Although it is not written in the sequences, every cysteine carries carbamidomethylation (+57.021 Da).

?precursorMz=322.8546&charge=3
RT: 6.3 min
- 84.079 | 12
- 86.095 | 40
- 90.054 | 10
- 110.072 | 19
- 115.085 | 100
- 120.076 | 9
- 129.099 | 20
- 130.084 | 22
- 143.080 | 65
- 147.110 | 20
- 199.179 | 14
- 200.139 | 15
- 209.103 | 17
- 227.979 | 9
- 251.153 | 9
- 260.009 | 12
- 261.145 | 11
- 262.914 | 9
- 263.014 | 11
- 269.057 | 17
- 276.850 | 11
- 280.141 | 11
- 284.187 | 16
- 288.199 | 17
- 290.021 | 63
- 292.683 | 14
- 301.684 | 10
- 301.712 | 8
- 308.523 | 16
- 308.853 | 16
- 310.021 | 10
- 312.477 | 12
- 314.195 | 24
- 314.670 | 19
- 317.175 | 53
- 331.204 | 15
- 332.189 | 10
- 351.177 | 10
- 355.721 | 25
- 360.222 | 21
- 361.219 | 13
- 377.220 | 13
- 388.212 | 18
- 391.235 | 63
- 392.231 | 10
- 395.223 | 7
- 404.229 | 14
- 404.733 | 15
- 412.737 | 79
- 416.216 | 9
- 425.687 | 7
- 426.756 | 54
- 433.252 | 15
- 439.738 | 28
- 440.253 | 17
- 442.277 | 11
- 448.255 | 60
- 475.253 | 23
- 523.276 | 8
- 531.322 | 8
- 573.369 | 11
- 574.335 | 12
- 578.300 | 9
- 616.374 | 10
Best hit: AAAHLK[Carbamyl]GGAK, 0.80; or another sequence or form, 0.20
Observed mass: 965.542 Da
Explained peaks: y(1) at 147.110, y(4) at 332.189, y(6) at 616.374, y(7)++ at 377.220, y(8)++ at 412.737, y(9)++ at 448.255, b(2) at 143.080, b(4) at 351.177, y(1)-NH3 at 130.084, y(2)-H2O at 200.139, y(8)-NH3++ at 404.229, y(9)-NH3++ at 439.738, a(2) at 115.085, prec-NH3+++ at 317.175, int(AH) at 209.103, int(AAH) at 280.141, Imm-K-NH3 at 84.079, Imm-L/I at 86.095, Imm-H at 110.072

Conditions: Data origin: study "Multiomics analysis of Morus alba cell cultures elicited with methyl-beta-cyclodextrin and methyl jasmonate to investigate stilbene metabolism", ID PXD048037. The material is from Morus alba. Protease: trypsin. Note that the data were acquired on 6550 iFunnel Q-TOF LC/MS with CID fragmentation.